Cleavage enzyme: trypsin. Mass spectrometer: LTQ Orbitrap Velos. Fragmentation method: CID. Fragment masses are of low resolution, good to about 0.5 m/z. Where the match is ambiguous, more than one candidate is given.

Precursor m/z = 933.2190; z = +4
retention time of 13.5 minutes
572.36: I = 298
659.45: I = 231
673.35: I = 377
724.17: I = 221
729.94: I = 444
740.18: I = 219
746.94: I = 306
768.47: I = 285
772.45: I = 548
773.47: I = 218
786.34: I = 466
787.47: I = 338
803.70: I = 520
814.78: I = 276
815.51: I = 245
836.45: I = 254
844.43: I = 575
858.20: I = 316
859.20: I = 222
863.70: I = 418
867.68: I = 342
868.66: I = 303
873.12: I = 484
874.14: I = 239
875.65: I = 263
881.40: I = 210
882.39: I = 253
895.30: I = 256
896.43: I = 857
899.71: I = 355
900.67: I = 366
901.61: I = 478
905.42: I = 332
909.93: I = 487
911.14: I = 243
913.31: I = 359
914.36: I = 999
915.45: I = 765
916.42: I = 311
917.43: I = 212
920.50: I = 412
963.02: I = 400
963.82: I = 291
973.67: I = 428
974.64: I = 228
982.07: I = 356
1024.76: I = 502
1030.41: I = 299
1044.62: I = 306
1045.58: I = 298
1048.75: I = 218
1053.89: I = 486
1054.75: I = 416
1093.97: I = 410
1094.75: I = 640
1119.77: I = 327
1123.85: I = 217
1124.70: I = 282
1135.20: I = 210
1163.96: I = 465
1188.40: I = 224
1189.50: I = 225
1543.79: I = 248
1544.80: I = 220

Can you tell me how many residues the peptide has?
The peptide has 35 residues.

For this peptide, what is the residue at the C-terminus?
That is lysine (K).

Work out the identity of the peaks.
572.36 y5, 659.45 y6 +S, 844.43 y8 +GQ, 973.67 y9 +E, 1044.62 y10 +A, 1543.79 y15, 836.45 y16++ +K, 905.42 y17++ +H, 1119.77 y21++, 1188.40 y22++ +H, 863.70 y25+++ +AAA, 803.70 b15++, 867.68 b16++ +Q, 1030.41 b19++ +TSH, 1093.97 b20++ +K, 729.94 b20+++, 814.78 b23+++ +PSA, 963.02 b27+++, 982.07 b28+++ +G, 1024.76 b29+++ +Q, 1123.85 b32+++ +SPL, 881.40 b8-H2O, 882.39 b8-NH3, 1124.70 b10-H2O, 746.94 b14++ or y21+++, 974.64 y9 isotope, 1544.80 y15 isotope

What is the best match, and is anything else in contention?
LKAQQNTDKDAAAHLQTSHKPSAEDAEGQSPLSQK [99%]